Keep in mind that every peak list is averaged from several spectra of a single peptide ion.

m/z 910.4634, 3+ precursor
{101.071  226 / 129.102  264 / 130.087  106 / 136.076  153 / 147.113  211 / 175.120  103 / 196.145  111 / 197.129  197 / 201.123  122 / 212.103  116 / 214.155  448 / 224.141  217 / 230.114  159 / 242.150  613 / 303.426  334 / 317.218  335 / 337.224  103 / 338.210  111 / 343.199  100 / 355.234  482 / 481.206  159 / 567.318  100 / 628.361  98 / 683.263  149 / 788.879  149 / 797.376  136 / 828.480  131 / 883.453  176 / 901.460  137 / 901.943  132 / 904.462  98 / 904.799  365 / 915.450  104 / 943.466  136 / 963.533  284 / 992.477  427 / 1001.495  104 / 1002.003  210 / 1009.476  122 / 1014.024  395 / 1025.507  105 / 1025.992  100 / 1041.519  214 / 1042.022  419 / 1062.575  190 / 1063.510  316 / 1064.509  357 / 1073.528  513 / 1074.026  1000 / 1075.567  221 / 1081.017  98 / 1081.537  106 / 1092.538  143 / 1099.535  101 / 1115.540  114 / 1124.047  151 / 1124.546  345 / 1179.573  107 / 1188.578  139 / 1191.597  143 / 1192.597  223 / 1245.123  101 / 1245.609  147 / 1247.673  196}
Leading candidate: QLIQTPYGSAWM[Oxidation]YVYQRPVDGLK
Confidence: 99%
PTMs: oxidation on M12 | Elemental formula: C126H189N31O35S | Calculated mass: 2728.3683 Da | Backbone bonds with an ion: 11 of 22 | Source protein: Gamma-glutamylcyclotransferase family protein YtfP (ytfP, P0AE48)
Fragment assignments: 101.071 a1, 129.102 y1-H2O, 130.087 y1-NH3, 136.076 immonium Y, 147.113 y1, 197.129 int PV, 212.103 int QT-H2O, 214.155 a2, 224.141 b2-H2O, 230.114 int QT, 242.150 b2, 317.218 y3, 337.224 b3-H2O, 338.210 b3-NH3, 343.199 int IQT, 355.234 b3, 567.318 b5-NH3, 628.361 y6, 883.453 b8-H2O, 901.460 b8, 904.462 p-H2O+++, 904.799 p-NH3+++, 943.466 y16++, 1041.519 b10-H2O, 1064.509 y18-H2O++, 1073.528 y18++, 1074.026 y18++ M+1, 1075.567 y9, 1115.540 y19-NH3++, 1124.047 y19++, 1124.546 y19++ M+1, 1179.573 y20-NH3++, 1245.609 b11

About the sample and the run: The sample was sourced from Escherichia coli. Fragmentation used: HCD.